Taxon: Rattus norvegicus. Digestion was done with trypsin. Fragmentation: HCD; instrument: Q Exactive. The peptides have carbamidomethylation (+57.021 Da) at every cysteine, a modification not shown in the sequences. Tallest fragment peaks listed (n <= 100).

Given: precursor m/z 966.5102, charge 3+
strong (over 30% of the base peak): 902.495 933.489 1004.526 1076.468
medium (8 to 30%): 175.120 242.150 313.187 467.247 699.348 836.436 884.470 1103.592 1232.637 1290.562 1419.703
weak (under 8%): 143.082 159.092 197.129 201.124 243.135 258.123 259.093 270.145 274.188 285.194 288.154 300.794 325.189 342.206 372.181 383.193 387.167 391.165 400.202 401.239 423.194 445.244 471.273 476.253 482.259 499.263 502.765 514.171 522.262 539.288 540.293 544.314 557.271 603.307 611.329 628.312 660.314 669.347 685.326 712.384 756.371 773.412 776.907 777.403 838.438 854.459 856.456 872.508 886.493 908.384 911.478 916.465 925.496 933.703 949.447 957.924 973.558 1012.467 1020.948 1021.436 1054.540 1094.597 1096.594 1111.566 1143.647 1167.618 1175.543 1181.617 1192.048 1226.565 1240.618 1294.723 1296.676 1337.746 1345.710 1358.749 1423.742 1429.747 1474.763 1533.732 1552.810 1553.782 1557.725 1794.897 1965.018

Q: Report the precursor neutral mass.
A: Subtract 1.00728 from the m/z and multiply the result by 3: 2896.509 Da.

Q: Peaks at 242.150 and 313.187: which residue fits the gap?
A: The peaks are 71.037 apart, matching alanine (A) with residue mass 71.037.

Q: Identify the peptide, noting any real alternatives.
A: AAVAWEAGKPLSIEEIEVAPPQAHEVR
Match confidence: 99%

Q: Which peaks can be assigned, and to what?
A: 143.082 (b2); 159.092 (imm(W)); 175.120 (y1); 201.124 (LS internal); 242.150 (b3); 243.135 (IE internal); 258.123 (AW internal); 259.093 (EE internal); 274.188 (y2); 285.194 (a4); 313.187 (b4); 387.167 (AWE internal); 467.247 (y8^2); 471.273 (a5); 482.259 (b10-H2O^2); 499.263 (b5); 502.765 (y9^2); 539.288 (b11-NH3^2); 540.293 (y4); 611.329 (y5); 628.312 (b6); 660.314 (PPQAHE internal); 669.347 (PLSIEE internal); 699.348 (b7); 712.384 (b14^2); 756.371 (b8); 776.907 (b15^2); 777.403 (b15^2 M+1); 836.436 (y7); 884.470 (b9); 916.465 (y8-NH3); 933.489 (y8); 1004.526 (y9); 1094.597 (b11); 1103.592 (y10); 1181.617 (b12); 1232.637 (y11); 1294.723 (b13); 1345.710 (y12); 1423.742 (b14); 1474.763 (y13); 1552.810 (b15); 1794.897 (b17); 1965.018 (b19)

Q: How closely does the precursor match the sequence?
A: Computed m/z 966.5100, giving +0.2 ppm error.

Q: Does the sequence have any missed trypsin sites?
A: None.

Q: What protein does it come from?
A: Alcohol dehydrogenase class-3 (Adh5, P12711), residues 10 to 36; the same sequence is also encoded elsewhere (other genes: 1).